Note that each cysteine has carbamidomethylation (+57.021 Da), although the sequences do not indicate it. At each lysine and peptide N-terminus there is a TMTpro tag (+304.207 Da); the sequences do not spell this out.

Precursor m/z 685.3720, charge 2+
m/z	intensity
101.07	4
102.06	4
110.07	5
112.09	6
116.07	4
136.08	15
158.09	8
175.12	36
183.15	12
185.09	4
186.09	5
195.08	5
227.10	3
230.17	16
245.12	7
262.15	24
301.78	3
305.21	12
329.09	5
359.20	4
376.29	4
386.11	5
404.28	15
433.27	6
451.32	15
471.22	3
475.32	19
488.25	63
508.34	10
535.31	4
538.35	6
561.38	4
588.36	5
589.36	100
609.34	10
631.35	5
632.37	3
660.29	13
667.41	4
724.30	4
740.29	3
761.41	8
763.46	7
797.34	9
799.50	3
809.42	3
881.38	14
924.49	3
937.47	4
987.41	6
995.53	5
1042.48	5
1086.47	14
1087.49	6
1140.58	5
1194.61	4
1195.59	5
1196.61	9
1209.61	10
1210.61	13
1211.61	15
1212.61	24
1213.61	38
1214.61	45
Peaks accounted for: y1 +R (175.12) | y2 +S (262.15) | y5 +YAL (609.34) | y7 +AE (809.42) | y8 +Q (937.47) | b1 +Q (433.27) | b3 +QA (632.37) | b4 +E (761.41) | y1-NH3 (158.09) | y2-NH3 (245.12) | imm Q (101.07) | imm E (102.06) | imm R-NH3 (112.09) | imm Y (136.08) | intact tag (305.21)
Possible sequences:
1) QQAEYALSR	very strong
Error: -2.0 ppm
Share of listed intensity explained: 20%
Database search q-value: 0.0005
Order not fixed by the main ion series: Y5-L7

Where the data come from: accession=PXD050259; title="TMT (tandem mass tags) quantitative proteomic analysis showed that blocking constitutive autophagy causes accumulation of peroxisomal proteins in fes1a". Source organism: Arabidopsis thaliana. Recorded for this sample: material: seedlings; medium: MS solid medium. Proteolysis was carried out with trypsin. Fragment spectra were generated by HCD and measured on Q Exactive HF.